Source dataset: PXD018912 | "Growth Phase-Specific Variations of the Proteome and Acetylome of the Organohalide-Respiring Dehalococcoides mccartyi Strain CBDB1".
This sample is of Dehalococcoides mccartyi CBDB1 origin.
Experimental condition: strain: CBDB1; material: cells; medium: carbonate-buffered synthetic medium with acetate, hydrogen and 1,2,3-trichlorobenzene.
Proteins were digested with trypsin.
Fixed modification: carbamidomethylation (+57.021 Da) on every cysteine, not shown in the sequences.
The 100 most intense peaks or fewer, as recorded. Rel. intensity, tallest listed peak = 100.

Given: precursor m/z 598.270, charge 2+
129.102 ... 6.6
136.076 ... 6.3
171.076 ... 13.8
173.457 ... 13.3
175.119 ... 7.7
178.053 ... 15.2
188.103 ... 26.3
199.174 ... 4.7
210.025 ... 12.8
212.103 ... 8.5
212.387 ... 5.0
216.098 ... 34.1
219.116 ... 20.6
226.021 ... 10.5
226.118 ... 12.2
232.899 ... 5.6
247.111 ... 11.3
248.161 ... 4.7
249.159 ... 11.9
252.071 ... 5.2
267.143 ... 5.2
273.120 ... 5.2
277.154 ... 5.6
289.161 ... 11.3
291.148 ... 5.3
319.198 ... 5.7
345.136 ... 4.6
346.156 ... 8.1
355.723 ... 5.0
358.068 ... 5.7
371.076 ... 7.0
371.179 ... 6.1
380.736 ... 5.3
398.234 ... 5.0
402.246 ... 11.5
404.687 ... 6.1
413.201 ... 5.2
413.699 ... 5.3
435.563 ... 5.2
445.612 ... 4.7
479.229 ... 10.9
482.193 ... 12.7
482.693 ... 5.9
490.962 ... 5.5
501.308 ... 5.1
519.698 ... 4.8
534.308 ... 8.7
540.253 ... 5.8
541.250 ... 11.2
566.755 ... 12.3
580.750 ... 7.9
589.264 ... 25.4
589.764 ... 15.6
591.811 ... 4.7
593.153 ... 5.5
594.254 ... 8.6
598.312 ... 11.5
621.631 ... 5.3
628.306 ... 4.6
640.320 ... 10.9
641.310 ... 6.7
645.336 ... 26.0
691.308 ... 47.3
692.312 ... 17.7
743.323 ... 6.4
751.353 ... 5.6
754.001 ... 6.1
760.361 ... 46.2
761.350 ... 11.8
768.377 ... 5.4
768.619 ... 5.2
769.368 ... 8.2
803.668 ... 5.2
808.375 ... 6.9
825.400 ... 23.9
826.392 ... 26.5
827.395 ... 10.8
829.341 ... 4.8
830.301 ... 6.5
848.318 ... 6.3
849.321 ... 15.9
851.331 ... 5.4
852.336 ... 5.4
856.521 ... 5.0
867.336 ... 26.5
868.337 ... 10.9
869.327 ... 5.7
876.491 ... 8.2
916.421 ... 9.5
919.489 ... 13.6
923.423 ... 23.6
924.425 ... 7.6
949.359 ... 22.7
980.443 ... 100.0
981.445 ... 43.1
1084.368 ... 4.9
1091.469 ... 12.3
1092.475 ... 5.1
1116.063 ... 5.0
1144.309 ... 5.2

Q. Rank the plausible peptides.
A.
1. NTGYDNELNR, 99%

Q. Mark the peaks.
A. y8 980.443; y6 760.361; y8 M+1 981.445; b2 216.098; a2 188.103; y5 645.336; prec-H2O(2+) 589.264; y7 923.423; prec-H2O(2+) M+1 589.764; y3 402.246; y2 289.161; y9(2+) 541.250; y1 175.119; y7 M+1 924.425; Y immonium 136.076; b3 273.120; y5-NH3 628.306

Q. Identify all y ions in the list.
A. y1, y2, y3, y5, y6, y7, y8 and y9.

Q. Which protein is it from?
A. Imidazole glycerol phosphate synthase subunit HisF (hisF, Q3ZY29), residues 179 to 188.

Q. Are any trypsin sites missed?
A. Zero.

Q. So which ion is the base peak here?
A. That peak, m/z 980.443, is y8: the last 8 residues (GYDNELNR), charge 1+.